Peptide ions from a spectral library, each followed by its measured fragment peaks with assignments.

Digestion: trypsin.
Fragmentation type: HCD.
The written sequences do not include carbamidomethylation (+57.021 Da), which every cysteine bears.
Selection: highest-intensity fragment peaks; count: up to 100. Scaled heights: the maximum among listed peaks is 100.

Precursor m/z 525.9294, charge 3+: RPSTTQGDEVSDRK
```text
• 100.7883|23
• 102.0553|27 [immonium E]
• 113.1125|17
• 130.0190|19
• 161.9618|17
• 197.6232|22
• 229.5552|18
• 240.7154|20
• 267.0945|26
• 298.4910|20
• 303.2134|21 [y2]
• 303.3205|29
• 310.6921|18
• 377.1772|34
• 442.2432|21 [b4]
• 452.8051|18
• 505.2716|100 [y4]
• 543.2839|35 [b5]
• 604.3394|54 [y5]
• 671.3486|26 [b6]
• 733.3916|22 [y6]
• 843.3826|29 [b8]
• 905.4344|36 [y8]
```
Match probability: 99%